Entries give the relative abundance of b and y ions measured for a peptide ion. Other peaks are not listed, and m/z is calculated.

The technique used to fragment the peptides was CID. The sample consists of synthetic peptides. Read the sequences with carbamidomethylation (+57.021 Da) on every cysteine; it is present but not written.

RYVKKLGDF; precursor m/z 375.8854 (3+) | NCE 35
#1 (166.0863,55) y1
#2 (274.1712,2) b4++
#3 (281.1132,9) y2
#4 (320.1717,15) b2
#5 (338.1347,17) y3
#6 (354.2080,11) y6++
#7 (394.7607,20) b6++
#8 (403.7422,2) y7++
#9 (419.2401,27) b3
#10 (423.2714,18) b7++
#11 (451.2187,5) y4
#12 (480.7849,100) b8++
#13 (547.3351,12) b4
#14 (579.3137,20) y5
#15 (675.4301,3) b5
#16 (707.4086,5) y6

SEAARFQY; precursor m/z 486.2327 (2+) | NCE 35
#1 (182.0812,28) y1
#2 (217.0819,53) b2
#3 (288.1190,16) b3
#4 (310.1397,4) y2
#5 (331.6665,2) b6++
#6 (359.1561,7) b4
#7 (378.1954,13) y6++
#8 (395.6957,32) b7++
#9 (442.7167,2) y7++
#10 (457.2082,14) y3
#11 (515.2573,21) b5
#12 (613.3093,15) y4
#13 (662.3256,10) b6
#14 (684.3464,25) y5
#15 (755.3835,100) y6
#16 (790.3842,63) b7

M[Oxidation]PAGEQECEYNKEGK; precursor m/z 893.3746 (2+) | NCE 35
#1 (316.1326,6) b3
#2 (333.1768,7) y3
#3 (461.2718,8) y4
#4 (502.1966,6) b5
#5 (575.3148,14) y5
#6 (630.2552,4) b6
#7 (642.7799,3) y10++
#8 (707.3012,3) y11++
#9 (727.2897,3) b12++
#10 (735.8119,38) y12++
#11 (738.3781,20) y6
#12 (759.2978,17) b7
#13 (771.3304,100) y13++
#14 (791.8110,10) b13++
#15 (819.8569,33) y14++
#16 (867.4207,13) y7
#17 (919.3284,4) b8
#18 (1027.4513,28) y8
#19 (1048.3710,9) b9
#20 (1156.4939,17) y9
#21 (1211.4343,7) b10
#22 (1284.5525,20) y10
#23 (1325.4773,8) b11
#24 (1413.5951,8) y11
#25 (1453.5723,12) b12
#26 (1470.6166,43) y12
#27 (1541.6537,9) y13
#28 (1582.6149,10) b13
#29 (1638.7064,2) y14
#30 (1639.6364,3) b14

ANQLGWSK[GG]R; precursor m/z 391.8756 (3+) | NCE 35
#1 (175.1190,7) y1
#2 (186.0873,21) b2
#3 (209.1321,3) y2++
#4 (252.6481,25) y3++
#5 (314.1459,16) b3
#6 (345.6877,40) y4++
#7 (374.1985,100) y5++
#8 (417.2568,14) y2
#9 (427.2299,15) b4
#10 (430.7405,45) y6++
#11 (484.2514,7) b5
#12 (494.7698,48) y7++
#13 (500.2540,2) b8++
#14 (504.2889,41) y3
#15 (551.7913,45) y8++
#16 (670.3307,3) b6
#17 (690.3682,3) y4
#18 (747.3896,8) y5
#19 (860.4737,2) y6

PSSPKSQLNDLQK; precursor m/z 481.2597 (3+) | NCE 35
#1 (147.1128,4) y1
#2 (185.0921,10) b2
#3 (249.1396,2) b5++
#4 (272.1241,5) b3
#5 (275.1714,3) y2
#6 (356.6848,2) b7++
#7 (365.7083,3) y6++
#8 (369.1768,3) b4
#9 (388.2554,22) y3
#10 (413.2269,9) b8++
#11 (429.7376,3) y7++
#12 (470.2484,13) b9++
#13 (473.2536,32) y8++
#14 (497.2718,7) b5
#15 (503.2824,6) y4
#16 (527.7618,23) b10++
#17 (537.3011,12) y9++
#18 (584.3038,6) b6
#19 (585.8275,52) y10++
#20 (617.3253,17) y5
#21 (629.3435,100) y11++
#22 (648.3331,10) b12++
#23 (672.8595,95) y12++
#24 (712.3624,2) b7
#25 (730.4094,10) y6
#26 (825.4465,2) b8
#27 (858.4680,2) y7
#28 (945.5000,7) y8

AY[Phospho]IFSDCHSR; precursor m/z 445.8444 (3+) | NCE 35
#1 (175.1190,10) y1
#2 (200.1086,9) y3++
#3 (262.1510,31) y2
#4 (280.1239,81) y4++
#5 (315.0740,79) b2
#6 (337.6374,18) y5++
#7 (381.1534,61) y6++
#8 (399.2099,19) y3
#9 (428.1581,80) b3
#10 (454.6876,61) y7++
#11 (511.2296,100) y8++
#12 (537.6912,7) b8++
#13 (559.2405,19) y4
#14 (575.2265,18) b4
#15 (581.2072,4) b9++
#16 (632.7444,62) y9++
#17 (662.2585,6) b5
#18 (674.2675,12) y5
#19 (761.2995,28) y6
#20 (777.2855,18) b6
#21 (908.3679,2) y7